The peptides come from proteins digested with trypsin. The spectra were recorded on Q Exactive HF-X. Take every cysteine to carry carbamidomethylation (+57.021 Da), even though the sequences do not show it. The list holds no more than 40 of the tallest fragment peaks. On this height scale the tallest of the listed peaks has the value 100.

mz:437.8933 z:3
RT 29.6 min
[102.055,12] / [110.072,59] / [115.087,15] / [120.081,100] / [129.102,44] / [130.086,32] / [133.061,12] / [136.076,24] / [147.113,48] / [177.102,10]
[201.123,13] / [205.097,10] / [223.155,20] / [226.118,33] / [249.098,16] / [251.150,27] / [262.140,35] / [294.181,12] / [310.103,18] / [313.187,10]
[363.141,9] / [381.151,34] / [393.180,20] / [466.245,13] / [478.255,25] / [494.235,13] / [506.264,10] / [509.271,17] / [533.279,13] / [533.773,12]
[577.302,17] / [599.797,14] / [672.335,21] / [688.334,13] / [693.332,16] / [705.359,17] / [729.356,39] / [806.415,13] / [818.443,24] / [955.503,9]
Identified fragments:
| m/z | ion |
|---|---|
| 147.113 | y1 |
| 262.140 | y2 |
| 393.180 | y3 |
| 506.264 | y4 |
| 577.302 | y5 |
| 705.359 | y6 |
| 818.443 | y7 |
| 955.503 | y8 |
| 478.255 | y8++ |
| 599.797 | y10++ |
| 494.235 | b4 |
| 806.415 | b7 |
| 129.102 | y1-H2O |
| 130.086 | y1-NH3 |
| 688.334 | y6-NH3 |
| 533.279 | y9-H2O++ |
| 533.773 | y9-NH3++ |
| 201.123 | a2 |
| 223.155 | HI-CO internal |
| 251.150 | HI internal |
| 313.187 | IQA internal |
| 381.151 | DQH internal |
| 110.072 | imm. H |
Possible peptides:
#1 IDQHIQALMDK - confident
Theoretical neutral mass: 1310.6653 Da; Precursor error: -5.5 ppm; Share of listed intensity explained: 58%; Bond coverage: 9 of 10; Measured neutral mass: 1310.658 Da; Stretches of unproven order: D2-Q3